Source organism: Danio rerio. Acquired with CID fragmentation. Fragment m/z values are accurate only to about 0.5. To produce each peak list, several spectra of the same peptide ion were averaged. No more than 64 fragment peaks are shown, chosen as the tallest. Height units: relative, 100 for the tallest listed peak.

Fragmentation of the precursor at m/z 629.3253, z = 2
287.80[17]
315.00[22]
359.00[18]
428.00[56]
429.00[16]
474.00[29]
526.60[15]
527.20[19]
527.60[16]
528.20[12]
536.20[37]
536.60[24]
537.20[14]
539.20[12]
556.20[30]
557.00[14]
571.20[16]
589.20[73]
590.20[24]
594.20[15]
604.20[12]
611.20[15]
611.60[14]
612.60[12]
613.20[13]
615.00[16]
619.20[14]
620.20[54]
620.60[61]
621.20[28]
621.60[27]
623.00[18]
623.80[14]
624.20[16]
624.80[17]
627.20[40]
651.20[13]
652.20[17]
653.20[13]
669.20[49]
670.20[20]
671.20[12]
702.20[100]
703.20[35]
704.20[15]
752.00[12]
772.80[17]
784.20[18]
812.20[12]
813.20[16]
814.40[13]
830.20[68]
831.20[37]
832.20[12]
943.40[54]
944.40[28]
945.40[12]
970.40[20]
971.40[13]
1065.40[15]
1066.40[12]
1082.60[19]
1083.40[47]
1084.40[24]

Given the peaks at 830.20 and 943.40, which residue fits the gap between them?
A difference of 113.20 is observed; it matches leucine or isoleucine (L/I), residue mass 113.08.

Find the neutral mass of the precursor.
Neutral mass: 1256.636 Da; formula: (m/z − 1.00728) × 2.

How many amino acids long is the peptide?
11 residues in total.

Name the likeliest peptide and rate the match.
{"DAQLQLDDALR": "99%"}

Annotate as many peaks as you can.
359.00,y3
474.00,y4
589.20,y5
702.20,y6
830.20,y7
943.40,y8
536.20,y9++
315.00,b3
428.00,b4
556.20,b5
669.20,b6
784.20,b7
970.40,b9
1083.40,b10
571.20,y5-H2O
651.20,b6-H2O
652.20,b6-NH3
1065.40,b10-H2O
620.60,precursor-H2O++
429.00,b4 M+1
590.20,y5 M+1
670.20,b6 M+1
703.20,y6 M+1
831.20,y7 M+1
944.40,y8 M+1
971.40,b9 M+1
1084.40,b10 M+1

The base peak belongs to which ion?
The signal at m/z 702.20 is annotated y6: the last 6 residues (LDDALR), charge 1+.

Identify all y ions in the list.
y3, y4, y5, y6, y7, y8 and y9.

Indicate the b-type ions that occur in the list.
b3, b4, b5, b6, b7, b9 and b10.